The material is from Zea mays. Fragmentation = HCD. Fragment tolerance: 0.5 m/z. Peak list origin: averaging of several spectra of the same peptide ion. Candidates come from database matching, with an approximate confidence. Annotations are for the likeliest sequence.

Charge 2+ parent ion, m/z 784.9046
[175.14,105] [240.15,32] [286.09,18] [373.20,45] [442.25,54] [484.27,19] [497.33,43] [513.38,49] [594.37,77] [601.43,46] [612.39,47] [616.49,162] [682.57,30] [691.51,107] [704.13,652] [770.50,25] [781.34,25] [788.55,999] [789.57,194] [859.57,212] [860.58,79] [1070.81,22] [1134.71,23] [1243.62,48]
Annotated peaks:
y_1	175.14
y_4	497.33
y_5	594.37
y_6	691.51
y_7	788.55
y_8	859.57
y_10	1134.71
y_11++	616.49
b_7	781.34
y_7-H2O	770.50
b_3-H3PO4	240.15
b_5-H3PO4	484.27
b_6-H3PO4	612.39
y_7 isotope	789.57
y_8 isotope	860.58
Match: AVS(ph)PM(ox)KAPPPPPKR
How sure: 0.99
Mods: phosphorylation on S3 and oxidation on M5
Monoisotopic mass: 1567.7946 Da
Matched intensity: 69%
Cleavages seen: 8 of 13